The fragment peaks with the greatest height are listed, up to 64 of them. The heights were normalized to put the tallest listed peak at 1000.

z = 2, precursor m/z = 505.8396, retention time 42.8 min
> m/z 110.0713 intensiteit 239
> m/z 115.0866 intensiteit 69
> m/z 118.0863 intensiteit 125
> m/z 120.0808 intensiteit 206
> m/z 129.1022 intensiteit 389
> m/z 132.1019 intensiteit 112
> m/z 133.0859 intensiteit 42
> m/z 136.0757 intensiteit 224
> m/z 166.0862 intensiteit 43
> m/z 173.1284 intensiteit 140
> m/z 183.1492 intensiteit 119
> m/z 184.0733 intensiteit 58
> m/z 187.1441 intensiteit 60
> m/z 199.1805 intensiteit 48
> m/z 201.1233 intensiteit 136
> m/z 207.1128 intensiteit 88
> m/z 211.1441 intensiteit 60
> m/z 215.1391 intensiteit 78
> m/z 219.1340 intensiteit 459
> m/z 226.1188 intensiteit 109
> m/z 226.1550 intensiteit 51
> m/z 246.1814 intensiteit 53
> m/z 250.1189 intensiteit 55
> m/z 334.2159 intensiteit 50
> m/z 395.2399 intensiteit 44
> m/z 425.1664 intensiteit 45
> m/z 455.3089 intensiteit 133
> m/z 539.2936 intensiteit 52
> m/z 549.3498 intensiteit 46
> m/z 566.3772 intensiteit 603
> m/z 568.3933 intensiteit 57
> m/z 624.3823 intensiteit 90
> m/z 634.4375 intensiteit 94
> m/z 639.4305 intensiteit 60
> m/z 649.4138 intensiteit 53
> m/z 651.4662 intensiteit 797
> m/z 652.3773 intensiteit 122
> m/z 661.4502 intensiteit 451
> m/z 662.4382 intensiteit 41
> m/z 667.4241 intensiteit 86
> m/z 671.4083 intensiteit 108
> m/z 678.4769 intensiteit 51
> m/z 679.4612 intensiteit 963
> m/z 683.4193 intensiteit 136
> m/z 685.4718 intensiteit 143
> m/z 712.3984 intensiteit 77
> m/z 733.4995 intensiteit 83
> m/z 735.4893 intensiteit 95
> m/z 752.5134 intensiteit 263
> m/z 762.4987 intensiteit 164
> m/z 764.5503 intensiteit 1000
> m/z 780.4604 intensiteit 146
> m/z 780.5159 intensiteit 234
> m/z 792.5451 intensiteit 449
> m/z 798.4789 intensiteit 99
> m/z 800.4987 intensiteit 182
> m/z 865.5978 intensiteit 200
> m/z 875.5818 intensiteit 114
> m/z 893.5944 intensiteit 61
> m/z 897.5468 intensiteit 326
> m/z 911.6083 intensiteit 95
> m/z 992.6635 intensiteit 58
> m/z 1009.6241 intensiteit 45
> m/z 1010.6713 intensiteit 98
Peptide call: LPRAKIITV
ID confidence: confident
Elemental formula: C47H87N13O11 | Calculated monoisotopic mass: 1009.6648 Da | Error: -0.2 ppm | Explained intensity: 52% | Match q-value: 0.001 | Protein: Bifunctional heparan sulfate N-deacetylase/N-sulfotransferase 2 (NDST2, P52849) | Taxon: Homo sapiens | Neutral mass: 1009.665 Da | Stretches of unproven order: L1-P2, R3-K5
Assignments: 118.0863 y1 | 183.1492 a2 | 201.1233 y2-H2O | 211.1441 b2 | 219.1340 y2 | 549.3498 b5-NH3 | 566.3772 b5 | 651.4662 a6 | 661.4502 b6-H2O | 662.4382 b6-NH3 | 679.4612 b6 | 764.5503 a7 | 792.5451 b7 | 865.5978 a8 | 875.5818 b8-H2O | 893.5944 b8 | 1010.6713 prec
Probably mixed in: LPDGRIIKV/2 at m/z 505.82, with 246.1814 y2 | 539.2936 b5 | 652.3773 b6 | 685.4718 y6 | 800.4987 y7 | 897.5468 y8

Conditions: The sample was sourced from Homo sapiens. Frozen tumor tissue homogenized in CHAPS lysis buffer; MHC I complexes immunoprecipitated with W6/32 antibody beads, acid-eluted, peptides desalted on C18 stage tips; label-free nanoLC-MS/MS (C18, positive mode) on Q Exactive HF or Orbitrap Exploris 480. Sample details: material: lung tumor tissue; clinical group: non-small cell lung carcinoma; extract: MHC class I immunoprecipitation (W6/32), eluted peptides. Proteolytic digestion was not part of the sample preparation.